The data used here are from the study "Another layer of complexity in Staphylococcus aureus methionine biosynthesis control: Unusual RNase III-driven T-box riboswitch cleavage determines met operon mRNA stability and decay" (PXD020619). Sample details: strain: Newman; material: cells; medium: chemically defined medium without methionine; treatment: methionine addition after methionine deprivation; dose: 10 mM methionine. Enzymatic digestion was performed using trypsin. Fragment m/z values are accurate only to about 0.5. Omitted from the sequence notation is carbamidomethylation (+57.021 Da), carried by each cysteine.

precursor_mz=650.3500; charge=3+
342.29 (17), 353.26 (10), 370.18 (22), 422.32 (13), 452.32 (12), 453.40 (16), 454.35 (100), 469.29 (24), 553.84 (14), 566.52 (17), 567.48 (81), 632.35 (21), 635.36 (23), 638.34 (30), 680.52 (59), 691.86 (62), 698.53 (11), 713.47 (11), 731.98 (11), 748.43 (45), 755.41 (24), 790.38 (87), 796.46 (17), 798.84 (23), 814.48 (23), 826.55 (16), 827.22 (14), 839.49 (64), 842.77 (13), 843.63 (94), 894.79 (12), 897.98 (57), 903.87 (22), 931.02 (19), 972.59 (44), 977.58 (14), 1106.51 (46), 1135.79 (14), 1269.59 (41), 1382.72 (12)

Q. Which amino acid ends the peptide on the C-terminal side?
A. Lysine, K.

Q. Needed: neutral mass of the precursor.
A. It is 1948.028 Da, since (m/z − 1.00728) × 3 gives that value.

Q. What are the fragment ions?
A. 342.29 a4, 353.26 y3, 370.18 b4, 422.32 y7^2, 452.32 b5-17, 454.35 y4, 469.29 b5, 553.84 b10^2, 567.48 y5, 635.36 b11^2, 680.52 y6, 691.86 b12^2, 713.47 b7, 731.98 y12-18^2, 748.43 b13^2, 790.38 y13^2, 796.46 b8-18, 798.84 b14^2, 814.48 b8, 826.55 y7-17, 839.49 b15-18^2, 843.63 y7, 897.98 b16^2, 903.87 y15^2, 972.59 y8, 977.58 b9, 1106.51 b10, 1135.79 y9, 1269.59 b11, 1382.72 b12

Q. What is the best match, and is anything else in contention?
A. AANIVDETYEYILTVVK(+8.01)
Reliability: almost certain, 99%